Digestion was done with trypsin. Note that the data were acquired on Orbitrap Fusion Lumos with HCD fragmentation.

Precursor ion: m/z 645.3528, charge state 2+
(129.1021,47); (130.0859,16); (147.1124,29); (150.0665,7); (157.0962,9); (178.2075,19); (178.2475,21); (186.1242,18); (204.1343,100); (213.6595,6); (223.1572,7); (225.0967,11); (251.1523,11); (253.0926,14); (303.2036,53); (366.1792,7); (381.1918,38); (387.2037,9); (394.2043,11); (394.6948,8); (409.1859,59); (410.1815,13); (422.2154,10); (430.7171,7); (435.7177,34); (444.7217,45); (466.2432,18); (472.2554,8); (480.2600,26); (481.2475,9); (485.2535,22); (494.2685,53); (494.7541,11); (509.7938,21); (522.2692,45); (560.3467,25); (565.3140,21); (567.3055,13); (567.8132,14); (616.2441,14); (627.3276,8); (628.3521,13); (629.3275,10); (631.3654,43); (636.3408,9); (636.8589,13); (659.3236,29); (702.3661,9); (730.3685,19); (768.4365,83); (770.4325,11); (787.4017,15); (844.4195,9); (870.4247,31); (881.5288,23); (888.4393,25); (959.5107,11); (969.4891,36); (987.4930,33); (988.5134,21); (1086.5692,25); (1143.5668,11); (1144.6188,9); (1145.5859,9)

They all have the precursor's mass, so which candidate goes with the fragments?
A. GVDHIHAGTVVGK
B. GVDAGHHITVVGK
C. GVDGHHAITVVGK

Select A (GVDHIHAGTVVGK). Number of matched b and y ions: 18 for A, 10 for B and 10 for C.

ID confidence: almost certain
Annotation: 129.1021 a2, 130.0859 y1-NH3, 147.1124 y1, 157.0962 b2, 186.1242 y2-H2O, 204.1343 y2, 223.1572 internal HI-CO, 225.0967 internal DH-CO, 251.1523 internal HI, 253.0926 internal DH, 303.2036 y3, 366.1792 internal DHI, 409.1859 b4, 435.7177 b9-H2O 2+, 444.7217 b9 2+, 485.2535 b10-H2O 2+, 509.7938 y10 2+, 522.2692 b5, 560.3467 y6, 567.3055 y11 2+, 631.3654 y7, 636.3408 precursor-H2O 2+, 659.3236 b6, 702.3661 a7, 730.3685 b7, 768.4365 y8, 870.4247 b9-H2O, 881.5288 y9, 888.4393 b9, 959.5107 a10, 969.4891 b10-H2O, 987.4930 b10, 1086.5692 b11